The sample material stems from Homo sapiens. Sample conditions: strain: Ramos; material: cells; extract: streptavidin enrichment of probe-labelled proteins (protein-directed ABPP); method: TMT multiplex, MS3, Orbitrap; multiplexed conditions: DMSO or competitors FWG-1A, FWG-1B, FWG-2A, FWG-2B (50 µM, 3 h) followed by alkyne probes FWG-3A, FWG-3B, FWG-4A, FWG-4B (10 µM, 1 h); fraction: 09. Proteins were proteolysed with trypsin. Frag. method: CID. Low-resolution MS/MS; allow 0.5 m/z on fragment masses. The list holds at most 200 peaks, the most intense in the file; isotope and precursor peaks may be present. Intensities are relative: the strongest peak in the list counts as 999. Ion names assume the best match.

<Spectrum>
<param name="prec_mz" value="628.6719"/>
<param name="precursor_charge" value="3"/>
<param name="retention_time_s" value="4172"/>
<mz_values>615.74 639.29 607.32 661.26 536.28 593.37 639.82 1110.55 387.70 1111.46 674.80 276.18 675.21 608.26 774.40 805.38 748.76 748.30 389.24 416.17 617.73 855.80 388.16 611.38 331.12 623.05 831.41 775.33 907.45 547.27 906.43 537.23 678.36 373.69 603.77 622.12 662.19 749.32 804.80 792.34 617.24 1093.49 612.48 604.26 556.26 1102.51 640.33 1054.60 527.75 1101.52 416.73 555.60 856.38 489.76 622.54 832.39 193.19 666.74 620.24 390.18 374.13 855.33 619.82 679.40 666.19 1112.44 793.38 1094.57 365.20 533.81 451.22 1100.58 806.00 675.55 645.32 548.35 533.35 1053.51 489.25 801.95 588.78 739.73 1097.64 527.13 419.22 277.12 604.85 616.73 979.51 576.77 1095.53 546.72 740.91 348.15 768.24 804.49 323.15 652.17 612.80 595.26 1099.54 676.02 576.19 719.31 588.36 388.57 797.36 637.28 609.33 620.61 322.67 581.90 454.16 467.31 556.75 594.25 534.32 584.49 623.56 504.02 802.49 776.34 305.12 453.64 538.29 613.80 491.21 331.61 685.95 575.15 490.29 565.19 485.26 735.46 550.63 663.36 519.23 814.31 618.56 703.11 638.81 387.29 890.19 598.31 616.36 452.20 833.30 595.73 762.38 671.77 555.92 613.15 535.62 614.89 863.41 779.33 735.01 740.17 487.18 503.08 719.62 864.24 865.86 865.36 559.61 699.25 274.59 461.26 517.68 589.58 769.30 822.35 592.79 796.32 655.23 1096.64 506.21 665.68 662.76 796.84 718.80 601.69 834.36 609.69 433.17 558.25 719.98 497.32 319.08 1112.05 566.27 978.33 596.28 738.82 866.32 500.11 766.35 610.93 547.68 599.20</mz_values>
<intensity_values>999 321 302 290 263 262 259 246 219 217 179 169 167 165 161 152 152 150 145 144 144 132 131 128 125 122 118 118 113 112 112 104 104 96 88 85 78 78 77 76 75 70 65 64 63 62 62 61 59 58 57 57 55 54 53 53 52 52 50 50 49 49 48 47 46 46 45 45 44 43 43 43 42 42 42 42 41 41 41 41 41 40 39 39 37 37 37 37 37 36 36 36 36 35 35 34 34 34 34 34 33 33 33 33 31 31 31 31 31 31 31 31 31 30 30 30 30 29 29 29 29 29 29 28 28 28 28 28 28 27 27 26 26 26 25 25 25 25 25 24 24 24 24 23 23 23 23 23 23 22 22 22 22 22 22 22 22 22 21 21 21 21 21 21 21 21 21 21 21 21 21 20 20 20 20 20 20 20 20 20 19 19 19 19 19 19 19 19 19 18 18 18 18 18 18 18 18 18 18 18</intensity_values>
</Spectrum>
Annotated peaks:
276.18: y2+
389.24: y3+
536.28: y4+
607.32: y5+
678.36: y6+
906.43: y8+
1053.51: y9+
1110.55: y10+
419.22: b1+
547.27: b2+
774.40: b4+
831.41: b5+
416.17: b5++
639.29: b9++
674.80: b10++
748.76: b11++
805.38: b12++
855.80: b13++
387.70: y7-H2O++ or b4++
390.18: y3+ 13C
537.23: y4+ 13C
679.40: y6+ 13C
832.39: b5+ 13C
1111.46: y10+ 13C
Ranking:
1. [TMTpro]-NQNIGFNNAAFITR	99%
Formula: C77[13C]7H131N23[15N]2O24 | Theoretical neutral mass: 1882.9974 Da | Error: -1.9 ppm | Backbone bonds with an ion: 11 of 13 | From protein: GDP-Man:Man(3)GlcNAc(2)-PP-Dol alpha-1,2-mannosyltransferase (ALG11, Q2TAA5) | Position in protein: 212-225 | Organism: Homo sapiens | Residues whose order the peaks leave open: N3-I4